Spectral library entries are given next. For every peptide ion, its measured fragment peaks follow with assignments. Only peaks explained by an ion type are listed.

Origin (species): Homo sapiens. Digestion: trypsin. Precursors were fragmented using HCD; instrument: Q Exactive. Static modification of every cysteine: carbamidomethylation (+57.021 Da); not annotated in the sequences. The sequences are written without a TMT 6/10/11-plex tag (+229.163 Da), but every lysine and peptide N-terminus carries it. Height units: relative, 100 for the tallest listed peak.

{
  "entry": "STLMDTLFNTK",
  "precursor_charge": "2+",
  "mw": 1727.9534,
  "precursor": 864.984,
  "peak_list": [[120.081, 13, "Imm-F"], [230.170, 100, "tag ion"], [289.207, 4, "a1"], [317.202, 8, "b1"], [376.275, 19, "y1"], [390.254, 4, "a2"], [400.239, 2, "b2-H2O"], [418.249, 11, "b2"], [477.323, 9, "y2"], [503.339, 4, "a3"], [531.333, 8, "b3"], [591.366, 7, "y3"], [662.374, 4, "b4"], [738.434, 6, "y4"], [777.400, 14, "b5"], [851.519, 3, "y5"], [856.478, 2, "precursor-NH3(2+)"], [878.448, 6, "b6"], [952.566, 5, "y6"], [991.532, 4, "b7"], [1138.599, 2, "b8"], [1198.632, 2, "y8"]]
}
Match probability: 0.99

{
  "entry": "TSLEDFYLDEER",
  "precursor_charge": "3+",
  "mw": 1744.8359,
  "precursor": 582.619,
  "peak_list": [[102.055, 14, "Imm-E"], [112.087, 5, "Imm-R-NH3"], [120.081, 94, "Imm-F"], [136.076, 100, "Imm-Y"], [158.092, 8, "y1-NH3"], [175.119, 34, "y1"], [201.123, 4, "internal-SL"], [217.082, 4, "internal-ED-CO"], [227.066, 4, "internal-ED-H2O"], [229.118, 5, "internal-LD"], [230.170, 19, "tag ion"], [245.077, 8, "internal-ED"], [287.135, 5, "y2-NH3"], [304.161, 22, "y2"], [331.218, 8, "b1"], [400.239, 3, "b2-H2O"], [415.193, 4, "y3-H2O"], [418.249, 19, "b2"], [433.204, 21, "y3"], [503.339, 6, "a3"], [531.334, 16, "b3"], [548.231, 23, "y4"], [632.382, 3, "a4"], [660.376, 12, "b4"], [661.315, 26, "y5"], [757.393, 3, "b5-H2O"], [775.402, 58, "b5"], [824.377, 13, "y6"], [894.476, 5, "a6"], [922.471, 10, "b6"]]
}
Match probability: 0.99

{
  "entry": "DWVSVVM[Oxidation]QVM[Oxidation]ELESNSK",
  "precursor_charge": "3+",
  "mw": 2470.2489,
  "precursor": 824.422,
  "peak_list": [[101.071, 31, "Imm-Q"], [159.091, 11, "Imm-W"], [217.081, 11, "internal-ES"], [230.170, 88, "tag ion"], [247.111, 11, "internal-VM[Oxidation]"], [259.074, 13, "internal-M[Oxidation]E-H2O"], [276.101, 43, "internal-M[Oxidation]Q"], [277.085, 32, "internal-M[Oxidation]E"], [345.197, 41, "b1"], [375.169, 27, "internal-VM[Oxidation]Q"], [376.276, 60, "y1"], [463.307, 73, "y2"], [531.277, 14, "b2"], [577.348, 28, "y3"], [630.344, 42, "b3"], [664.383, 71, "y4"], [699.366, 45, "b4-H2O"], [717.375, 58, "b4"], [775.411, 10, "y5-H2O"], [788.448, 13, "a5"], [793.426, 54, "y5"], [798.434, 31, "b5-H2O"], [816.445, 89, "b5"], [906.514, 15, "y6"], [915.511, 100, "b6"], [1035.541, 10, "y7"], [1062.542, 12, "b7"], [1190.604, 12, "b8"]]
}
Match probability: 0.99

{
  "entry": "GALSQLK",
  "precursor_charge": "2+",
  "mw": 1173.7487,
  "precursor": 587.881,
  "peak_list": [[101.071, 5, "Imm-Q"], [230.170, 100, "tag ion"], [259.197, 4, "a1"], [287.191, 16, "b1"], [330.234, 14, "a2"], [358.229, 25, "b2"], [376.276, 32, "y1"], [443.318, 6, "a3"], [471.313, 14, "b3"], [489.360, 14, "y2"], [530.352, 2, "a4"], [540.335, 2, "b4-H2O"], [558.345, 8, "b4"], [579.373, 2, "precursor-NH3(2+)"], [600.392, 3, "y3-NH3"], [617.419, 6, "y3"], [658.409, 3, "a5"], [668.392, 3, "b5-H2O"], [686.402, 12, "b5"], [704.450, 14, "y4"], [799.489, 5, "b6"], [817.540, 5, "y5"], [888.572, 2, "y6"]]
}
Match probability: 0.99